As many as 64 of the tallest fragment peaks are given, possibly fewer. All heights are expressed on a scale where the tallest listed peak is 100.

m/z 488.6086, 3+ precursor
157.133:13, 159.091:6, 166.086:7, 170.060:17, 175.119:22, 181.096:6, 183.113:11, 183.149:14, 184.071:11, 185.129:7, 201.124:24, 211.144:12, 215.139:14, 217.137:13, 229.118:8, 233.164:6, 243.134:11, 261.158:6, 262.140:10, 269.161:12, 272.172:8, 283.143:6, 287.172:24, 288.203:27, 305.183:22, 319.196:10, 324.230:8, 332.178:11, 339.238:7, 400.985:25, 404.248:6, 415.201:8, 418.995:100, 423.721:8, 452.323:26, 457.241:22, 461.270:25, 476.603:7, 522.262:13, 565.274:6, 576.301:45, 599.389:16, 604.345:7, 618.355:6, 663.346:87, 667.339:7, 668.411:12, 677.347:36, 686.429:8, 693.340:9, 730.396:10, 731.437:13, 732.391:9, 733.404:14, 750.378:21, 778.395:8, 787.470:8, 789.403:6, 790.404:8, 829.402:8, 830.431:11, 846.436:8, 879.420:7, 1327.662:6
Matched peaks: 305.18: y3, 404.25: y4, 461.27: y5, 576.30: y6, 677.35: y7, 778.40: y8, 339.24: b3, 452.32: b4, 599.39: b5, 686.43: b6, 787.47: b7, 287.17: y3-H2O, 668.41: b6-H2O, 324.23: int PIL
Likeliest peptide: KPILFSTTDGVGTK (almost certain, 99%)
Modifications: none
Theoretical neutral mass: 1462.8031 Da
Share of listed intensity explained: 26%
Cleavages seen: 9 of 13
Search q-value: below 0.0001
Source protein: Phosphoribosylformylglycinamidine cyclo-ligase (purM, O66968)
Position in protein: 48-61
Protein's organism: Aquifex aeolicus
Measured neutral mass: 1462.804 Da
Residues whose order the peaks leave open: K1-I3, G12-K14

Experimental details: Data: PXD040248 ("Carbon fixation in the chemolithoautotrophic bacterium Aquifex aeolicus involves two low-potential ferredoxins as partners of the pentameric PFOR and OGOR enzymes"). Biological source: Aquifex aeolicus. Sample conditions: strain: VF5; material: cells; medium: SME mineral medium with thiosulfate under H2/CO2; time: late exponential phase; extract: total protein extract (5% SDS), S-Trap digestion. The digest was prepared with trypsin. The measurements used Q Exactive as the mass spectrometer and HCD for fragmentation.